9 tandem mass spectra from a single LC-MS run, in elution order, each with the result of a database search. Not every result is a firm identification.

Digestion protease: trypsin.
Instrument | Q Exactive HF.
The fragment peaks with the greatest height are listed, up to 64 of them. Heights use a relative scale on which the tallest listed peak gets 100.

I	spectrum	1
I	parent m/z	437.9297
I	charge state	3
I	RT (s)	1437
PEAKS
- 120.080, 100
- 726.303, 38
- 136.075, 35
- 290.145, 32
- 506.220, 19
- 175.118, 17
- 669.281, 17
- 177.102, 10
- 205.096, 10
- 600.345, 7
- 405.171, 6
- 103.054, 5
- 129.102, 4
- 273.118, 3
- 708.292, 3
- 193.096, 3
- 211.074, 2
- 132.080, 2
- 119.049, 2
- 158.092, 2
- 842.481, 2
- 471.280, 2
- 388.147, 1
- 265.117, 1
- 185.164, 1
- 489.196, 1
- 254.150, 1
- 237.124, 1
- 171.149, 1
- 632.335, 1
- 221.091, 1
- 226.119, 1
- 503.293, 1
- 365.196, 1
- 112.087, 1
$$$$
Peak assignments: y1 +R = 175.118, y4 +QSL = 503.293, y5 +P = 600.345, y7 +NK = 842.481, y8^2 +V = 471.280, y1-NH3 = 158.092, b3-H2O = 254.150, R-NH3 immonium = 112.087
Ranked matches:
* GTLVVNKPQSLR (90%)
Order not fixed by the main ion series: G1-V4, N6-K7, Q9-L11

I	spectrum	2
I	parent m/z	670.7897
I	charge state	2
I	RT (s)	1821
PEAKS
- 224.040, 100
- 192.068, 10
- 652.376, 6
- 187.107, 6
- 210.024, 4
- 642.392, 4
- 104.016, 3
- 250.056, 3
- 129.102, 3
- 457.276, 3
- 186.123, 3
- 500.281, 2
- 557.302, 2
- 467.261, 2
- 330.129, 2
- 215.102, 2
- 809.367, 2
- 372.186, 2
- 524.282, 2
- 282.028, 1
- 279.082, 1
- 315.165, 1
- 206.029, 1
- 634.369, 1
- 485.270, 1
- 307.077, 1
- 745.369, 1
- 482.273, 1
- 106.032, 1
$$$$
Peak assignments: y7 = 809.367, b2 +DV = 215.102, b3 +D = 330.129, y1-H2O = 129.102, y5-H2O = 557.302, y7-CH4SO = 745.369, a2 = 187.107
Ranked matches:
* DVDAMSM(ox)ADIEK (80%)
* DVDAM(ox)SMADIEK (10%)
Too few site-determining ions to place the modification firmly.

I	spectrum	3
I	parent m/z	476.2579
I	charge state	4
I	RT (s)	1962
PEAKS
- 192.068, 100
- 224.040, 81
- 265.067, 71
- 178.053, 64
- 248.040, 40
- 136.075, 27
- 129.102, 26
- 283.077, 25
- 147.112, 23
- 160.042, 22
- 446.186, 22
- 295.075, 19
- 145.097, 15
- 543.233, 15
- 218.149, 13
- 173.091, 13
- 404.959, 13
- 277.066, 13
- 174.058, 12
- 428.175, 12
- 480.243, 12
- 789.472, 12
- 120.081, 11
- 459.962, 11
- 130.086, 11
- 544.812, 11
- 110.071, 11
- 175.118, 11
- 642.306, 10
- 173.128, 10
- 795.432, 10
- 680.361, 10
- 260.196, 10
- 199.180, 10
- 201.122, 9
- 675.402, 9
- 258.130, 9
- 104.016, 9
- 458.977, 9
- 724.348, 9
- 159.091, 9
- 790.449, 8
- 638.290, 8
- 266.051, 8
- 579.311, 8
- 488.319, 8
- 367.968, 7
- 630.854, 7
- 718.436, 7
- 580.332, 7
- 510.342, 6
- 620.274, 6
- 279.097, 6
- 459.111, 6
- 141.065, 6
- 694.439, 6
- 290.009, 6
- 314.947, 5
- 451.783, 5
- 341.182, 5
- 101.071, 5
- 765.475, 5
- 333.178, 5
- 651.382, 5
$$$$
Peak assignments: y1 +K = 147.112, y2 +I = 260.196, y4 +HI = 510.342, y6 +AH = 718.436, y7 +A = 789.472, y8^2 +L = 451.783, y10^2 +AD = 544.812, y11^2 +A = 580.332, y12^2 +T = 630.854, b4 = 446.186, b5 +P = 543.233, b6 +V = 642.306, y1-H2O = 129.102, y1-NH3 = 130.086, b4-H2O = 428.175, H immonium = 110.071
Ranked matches:
* KDDSPVTAADLAAHHIIK (99%)
Order not fixed by the main ion series: K1-S4, A9-D10, A13-H14, H15-I16

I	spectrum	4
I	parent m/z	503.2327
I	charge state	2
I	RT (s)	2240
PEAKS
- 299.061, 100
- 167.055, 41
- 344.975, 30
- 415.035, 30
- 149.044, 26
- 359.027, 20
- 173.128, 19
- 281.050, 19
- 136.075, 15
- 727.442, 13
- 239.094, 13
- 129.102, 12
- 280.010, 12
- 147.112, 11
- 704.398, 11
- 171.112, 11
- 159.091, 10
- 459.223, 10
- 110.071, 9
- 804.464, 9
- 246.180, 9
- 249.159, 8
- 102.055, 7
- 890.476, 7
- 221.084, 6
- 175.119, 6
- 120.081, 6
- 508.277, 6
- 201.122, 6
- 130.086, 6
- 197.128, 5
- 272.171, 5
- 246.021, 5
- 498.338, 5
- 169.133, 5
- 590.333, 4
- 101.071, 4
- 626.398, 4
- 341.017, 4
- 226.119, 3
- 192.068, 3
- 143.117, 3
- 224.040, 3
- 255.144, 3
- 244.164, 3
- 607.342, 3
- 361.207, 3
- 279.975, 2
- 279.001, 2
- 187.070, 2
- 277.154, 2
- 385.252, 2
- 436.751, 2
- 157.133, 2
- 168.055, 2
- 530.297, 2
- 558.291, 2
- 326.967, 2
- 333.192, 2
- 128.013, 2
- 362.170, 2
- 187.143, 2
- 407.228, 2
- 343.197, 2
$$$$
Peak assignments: y1 +K = 147.112, y2 +W = 333.192, y1-H2O = 129.102, y1-NH3 = 130.086, H immonium = 110.071, F immonium = 120.081, W immonium = 159.091
Ranked matches:
* HFDSWWK (75%)
Another precursor seems to contribute: LGEPVFDVK (2+, m/z 502.28): b2 = 171.112, y2 = 246.180, y3 = 361.207, y4 = 508.277, y5 = 607.342, y6 = 704.398

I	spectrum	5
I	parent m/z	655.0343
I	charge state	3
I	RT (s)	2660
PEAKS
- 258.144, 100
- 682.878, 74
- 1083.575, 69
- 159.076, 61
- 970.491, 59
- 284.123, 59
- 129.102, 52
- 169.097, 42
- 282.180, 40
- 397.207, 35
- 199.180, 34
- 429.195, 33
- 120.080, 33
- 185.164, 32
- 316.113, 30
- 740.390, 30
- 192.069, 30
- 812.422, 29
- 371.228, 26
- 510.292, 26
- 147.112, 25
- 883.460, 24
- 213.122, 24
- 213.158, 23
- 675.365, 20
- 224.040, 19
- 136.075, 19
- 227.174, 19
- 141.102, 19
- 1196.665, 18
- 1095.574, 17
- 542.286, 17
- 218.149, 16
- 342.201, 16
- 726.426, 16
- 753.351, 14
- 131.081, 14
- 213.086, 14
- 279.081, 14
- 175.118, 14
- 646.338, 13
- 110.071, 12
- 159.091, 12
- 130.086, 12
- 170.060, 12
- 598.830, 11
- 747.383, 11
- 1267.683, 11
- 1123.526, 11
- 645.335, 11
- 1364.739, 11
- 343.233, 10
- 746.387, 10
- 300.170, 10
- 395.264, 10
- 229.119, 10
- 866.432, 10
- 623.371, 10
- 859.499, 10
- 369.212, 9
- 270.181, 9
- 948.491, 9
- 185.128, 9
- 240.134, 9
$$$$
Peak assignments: y1 +K = 147.112, y2 +A = 218.149, y6 = 675.365, y7 +H = 812.422, y8 +A = 883.460, y9 +S = 970.491, y10 +L = 1083.575, y10^2 = 542.286, y11 +I = 1196.665, y11^2 = 598.830, y13 +PA = 1364.739, y13^2 = 682.878, y14^2 +D = 740.390, b2 +TG = 159.076, b3 +V = 258.144, b4 +L = 371.228, y1-H2O = 129.102, y1-NH3 = 130.086, y8-NH3 = 866.432, b3-H2O = 240.134, a2 = 131.081, a4 = 343.233, int. PA-CO = 141.102, int. PA = 169.097, int. AI = 185.128, int. VL-CO = 185.164, int. LI-CO = 199.180, int. DP = 213.086, int. VL = 213.158, int. LI = 227.174, int. ID = 229.119, int. GVL = 270.181, int. PAI = 282.180, int. DPA = 284.123, int. LID = 342.201, int. PAIL = 395.264, int. IDPA = 397.207, H immonium = 110.071
Ranked matches:
* TGVLIDPAILSAHSQELAK (99%)
Order not fixed by the main ion series: T1-G2, P7-A8, S14-L17

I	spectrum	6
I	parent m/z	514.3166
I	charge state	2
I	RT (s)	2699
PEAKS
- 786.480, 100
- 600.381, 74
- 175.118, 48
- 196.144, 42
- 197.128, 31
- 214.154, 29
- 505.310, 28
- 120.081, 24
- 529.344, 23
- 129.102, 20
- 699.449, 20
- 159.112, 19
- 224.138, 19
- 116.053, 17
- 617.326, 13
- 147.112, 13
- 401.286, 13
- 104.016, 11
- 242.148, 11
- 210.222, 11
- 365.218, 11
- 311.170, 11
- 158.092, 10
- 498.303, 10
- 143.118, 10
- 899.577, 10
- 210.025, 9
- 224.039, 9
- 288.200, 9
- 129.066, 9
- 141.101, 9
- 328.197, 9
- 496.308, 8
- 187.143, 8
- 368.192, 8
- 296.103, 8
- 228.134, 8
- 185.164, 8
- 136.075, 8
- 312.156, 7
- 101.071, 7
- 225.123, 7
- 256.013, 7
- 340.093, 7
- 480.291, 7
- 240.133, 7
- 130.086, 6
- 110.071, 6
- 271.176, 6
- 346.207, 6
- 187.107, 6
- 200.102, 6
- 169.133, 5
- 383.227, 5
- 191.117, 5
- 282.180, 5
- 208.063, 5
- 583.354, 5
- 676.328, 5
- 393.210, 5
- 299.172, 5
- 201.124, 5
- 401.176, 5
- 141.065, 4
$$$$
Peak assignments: y1 +R = 175.118, y2 +L = 288.200, y3 +L = 401.286, y4 +Q = 529.344, y5 +A = 600.381, y6 +V = 699.449, y7 +S = 786.480, b2 +QL = 242.148, y1-NH3 = 158.092, y2-NH3 = 271.176, y5-NH3 = 583.354, b2-H2O = 224.138, b2-NH3 = 225.123, b3-H2O = 311.170, b3-NH3 = 312.156, a1 = 101.071, a2 = 214.154, parent-H2O^2 = 505.310, int. SV-CO = 159.112, int. SV = 187.107, int. AQ = 200.102, int. LS = 201.124, int. VAQ = 299.172
Ranked matches:
* QLSVAQLLR (99%)
Order not fixed by the main ion series: Q1-L2

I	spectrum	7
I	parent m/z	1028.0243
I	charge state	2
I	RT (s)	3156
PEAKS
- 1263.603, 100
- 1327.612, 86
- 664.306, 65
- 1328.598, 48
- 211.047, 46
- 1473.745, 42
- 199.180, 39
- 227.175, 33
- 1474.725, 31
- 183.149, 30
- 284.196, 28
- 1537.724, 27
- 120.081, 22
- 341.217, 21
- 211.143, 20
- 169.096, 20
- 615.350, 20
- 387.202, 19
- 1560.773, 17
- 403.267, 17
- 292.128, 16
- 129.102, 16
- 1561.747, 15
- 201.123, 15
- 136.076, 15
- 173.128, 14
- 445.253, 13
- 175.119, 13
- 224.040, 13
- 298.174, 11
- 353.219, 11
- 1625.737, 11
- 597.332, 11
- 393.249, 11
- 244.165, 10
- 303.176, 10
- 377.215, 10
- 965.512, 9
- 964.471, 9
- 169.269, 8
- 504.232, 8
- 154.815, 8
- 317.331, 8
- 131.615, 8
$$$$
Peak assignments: y1 +R = 175.119, y3 +GA = 303.176, y5 +AA = 445.253, y13 = 1327.612, y13^2 = 664.306, y15 +PI = 1537.724, b2 +II = 227.175, b3 +G = 284.196, b6 +FSP = 615.350, y13-CH4SO = 1263.603, y15-CH4SO = 1473.745, y16-CH4SO = 1560.773, b6-H2O = 597.332, a2 = 199.180, int. GFS = 292.128, int. SPI = 298.174, F immonium = 120.081, Y immonium = 136.076
Ranked matches:
* IIGFSPIPAM(ox)SMVSYAAGAR (50%)
* IIGFSPIPAMSM(ox)VSYAAGAR (40%)
Too few site-determining ions to place the modification firmly.

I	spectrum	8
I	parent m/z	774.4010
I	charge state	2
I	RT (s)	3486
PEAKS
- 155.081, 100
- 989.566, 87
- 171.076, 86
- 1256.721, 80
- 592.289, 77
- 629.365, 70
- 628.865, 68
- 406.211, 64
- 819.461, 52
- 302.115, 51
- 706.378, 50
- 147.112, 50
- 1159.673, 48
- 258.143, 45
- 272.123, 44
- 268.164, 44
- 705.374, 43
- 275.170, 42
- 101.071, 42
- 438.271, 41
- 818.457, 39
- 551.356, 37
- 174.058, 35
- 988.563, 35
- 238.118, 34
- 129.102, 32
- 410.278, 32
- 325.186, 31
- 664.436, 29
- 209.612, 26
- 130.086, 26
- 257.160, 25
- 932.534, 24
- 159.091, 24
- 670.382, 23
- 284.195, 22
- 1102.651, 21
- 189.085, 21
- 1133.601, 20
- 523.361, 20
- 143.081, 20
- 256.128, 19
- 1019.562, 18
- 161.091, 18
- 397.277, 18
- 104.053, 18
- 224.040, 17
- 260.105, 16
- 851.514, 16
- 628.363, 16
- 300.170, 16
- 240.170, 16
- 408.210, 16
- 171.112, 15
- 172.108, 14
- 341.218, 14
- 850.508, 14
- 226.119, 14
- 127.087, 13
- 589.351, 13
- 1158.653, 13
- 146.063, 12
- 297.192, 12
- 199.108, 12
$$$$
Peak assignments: y1 +K = 147.112, y5 = 589.351, y8 +TEI = 932.534, y9 +S = 1019.562, y10 +N = 1133.601, b1 +(ac)-M = 174.058, b2 +Q = 302.115, y1-H2O = 129.102, y1-NH3 = 130.086, a1 = 146.063, Q immonium = 101.071, M immonium = 104.053
Ranked matches:
* (ac)-MQLNSTEISELIK (90%)
Order not fixed by the main ion series: T6-I8, S9-I12
Another precursor seems to contribute: TSTPGLGLLLWMQK (2+, m/z 772.93): b2 = 189.085, y2 = 275.170, y3 = 406.211, y4 = 592.289, y5 = 705.374, y6 = 818.457, y8 = 988.563

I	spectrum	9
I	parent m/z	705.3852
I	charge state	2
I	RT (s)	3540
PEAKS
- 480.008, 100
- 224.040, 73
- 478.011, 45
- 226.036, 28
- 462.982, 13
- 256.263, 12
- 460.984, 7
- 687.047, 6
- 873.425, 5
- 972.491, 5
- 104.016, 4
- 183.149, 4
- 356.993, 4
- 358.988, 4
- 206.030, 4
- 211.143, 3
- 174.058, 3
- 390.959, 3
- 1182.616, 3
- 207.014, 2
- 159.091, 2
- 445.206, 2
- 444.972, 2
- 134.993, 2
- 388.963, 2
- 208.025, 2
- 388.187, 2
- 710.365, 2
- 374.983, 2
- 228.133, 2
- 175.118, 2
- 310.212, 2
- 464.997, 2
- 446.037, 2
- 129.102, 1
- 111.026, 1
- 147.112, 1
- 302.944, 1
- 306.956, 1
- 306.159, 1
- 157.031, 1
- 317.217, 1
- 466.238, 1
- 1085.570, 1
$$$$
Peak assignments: y1 +R = 175.118, y4 +SGF = 466.238, y6 +MI = 710.365, y7 +Y = 873.425, y8 +V = 972.491, y9 +I = 1085.570, y10 +P = 1182.616, b2 +LN = 228.133
Ranked matches:
* LNPIVYMISGFR (90%)
Order not fixed by the main ion series: L1-N2, M7-I8, S9-F11